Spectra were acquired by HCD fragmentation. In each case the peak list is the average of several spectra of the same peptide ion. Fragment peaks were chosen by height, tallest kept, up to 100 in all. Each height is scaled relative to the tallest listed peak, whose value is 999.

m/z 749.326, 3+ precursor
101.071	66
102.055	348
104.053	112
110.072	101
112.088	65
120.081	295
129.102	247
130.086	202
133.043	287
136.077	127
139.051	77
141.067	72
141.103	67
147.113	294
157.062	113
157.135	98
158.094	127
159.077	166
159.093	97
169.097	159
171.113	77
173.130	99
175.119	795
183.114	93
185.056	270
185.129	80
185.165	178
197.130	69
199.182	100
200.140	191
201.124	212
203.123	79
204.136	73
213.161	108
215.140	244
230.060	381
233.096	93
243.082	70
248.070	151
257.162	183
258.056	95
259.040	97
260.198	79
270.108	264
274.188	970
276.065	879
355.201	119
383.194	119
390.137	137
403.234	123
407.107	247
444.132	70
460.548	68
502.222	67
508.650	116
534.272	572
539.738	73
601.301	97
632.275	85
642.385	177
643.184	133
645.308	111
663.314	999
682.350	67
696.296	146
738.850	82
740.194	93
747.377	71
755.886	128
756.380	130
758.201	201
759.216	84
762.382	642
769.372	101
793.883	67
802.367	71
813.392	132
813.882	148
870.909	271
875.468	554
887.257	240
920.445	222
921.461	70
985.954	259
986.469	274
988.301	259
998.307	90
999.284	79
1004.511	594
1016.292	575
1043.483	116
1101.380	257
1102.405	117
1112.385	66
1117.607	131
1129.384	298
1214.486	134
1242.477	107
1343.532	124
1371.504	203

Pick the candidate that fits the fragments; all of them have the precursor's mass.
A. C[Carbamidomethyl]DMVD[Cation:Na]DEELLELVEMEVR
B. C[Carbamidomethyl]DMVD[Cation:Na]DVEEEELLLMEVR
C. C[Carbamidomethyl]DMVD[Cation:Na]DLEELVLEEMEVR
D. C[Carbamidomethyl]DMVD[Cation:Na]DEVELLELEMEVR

A; C[Carbamidomethyl]DMVD[Cation:Na]DEELLELVEMEVR. Matched b and y ions stand at 22 for A, 13 for B, 18 for C and 15 for D.

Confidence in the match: high
Marked peaks: E immonium (102.055), M immonium (104.053), R-NH3 immonium (112.088), a1 (133.043), y1-NH3 (158.094), y1 (175.119), int(LV-CO) (185.165), int(LV) (213.161), a2 (248.070), y2-NH3 (257.162), b2-H2O (258.056), y2 (274.188), b2 (276.065), int(EME) (390.137), y3 (403.234), b3 (407.107), y4 (534.272), b5 (643.184), y5-H2O (645.308), y5 (663.314), b6-H2O (740.194), b6 (758.201), b6 M+1 (759.216), y6 (762.382), y13-NH3++ (793.883), y14++ (870.909), y7 (875.468), b7 (887.257), y15++ (920.445), y16++ (985.954), y16++ M+1 (986.469), a8 (988.301), y8 (1004.511), b8 (1016.292), y17++ (1043.483), a9 (1101.380), y9 (1117.607), b9 (1129.384), a10 (1214.486), b10 (1242.477), b11 (1371.504)